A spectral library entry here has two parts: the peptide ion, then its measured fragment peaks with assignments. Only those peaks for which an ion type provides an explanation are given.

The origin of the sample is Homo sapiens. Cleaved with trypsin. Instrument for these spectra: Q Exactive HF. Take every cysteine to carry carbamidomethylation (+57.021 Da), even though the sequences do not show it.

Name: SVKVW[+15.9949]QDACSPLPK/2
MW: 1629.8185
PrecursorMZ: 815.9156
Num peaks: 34
129.102 100 y1-H2O
130.086 2 y1-NH3
147.113 8 y1
159.113 14 a2
187.108 4 b2
226.155 8 y2-H2O
228.171 4 int(VK)
244.166 44 y2
315.202 7 b3
386.274 3 a4
396.261 9 b4-H2O
414.271 29 b4
454.302 9 y4
541.339 6 y5
600.281 5 y10-H2O^2+
616.345 2 b5
701.364 4 y6
722.866 7 y12^2+
723.368 7 y12^2+ 13C
772.407 9 y7
806.909 2 p-H2O^2+
807.413 3 p-H2O^2+ 13C
887.430 8 y8
997.481 2 y9-H2O
998.464 4 y9-NH3
1015.486 10 y9
1159.526 2 b10-H2O
1177.529 2 b10
1199.551 25 y10-H2O
1217.565 23 y10
1316.634 13 y11
1359.670 2 a12
1387.663 4 b12
1444.723 2 y12
Chance of being right: 0.90

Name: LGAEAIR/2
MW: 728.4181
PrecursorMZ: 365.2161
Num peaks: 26
112.087 3 imm R-NH3
129.066 2 int(GA)
143.118 14 a2
157.133 3 int(AI-CO)
158.093 9 y1-NH3
171.113 4 b2
175.119 47 y1
185.130 2 int(AI)
201.087 4 int(AE)
214.154 2 a3
240.098 2 int(GAE-H2O)
242.150 16 b3
258.108 3 int(GAE)
271.177 10 y2-NH3
288.203 9 y2
299.669 24 y6-H2O^2+
329.145 2 int(GAEA)
342.215 4 y3-NH3
359.240 29 y3
371.195 2 b4
470.272 10 y4-H2O
471.258 4 y4-NH3
488.283 100 y4
598.332 8 y6-H2O
599.316 50 y6-NH3
616.342 59 y6
Chance of being right: 0.95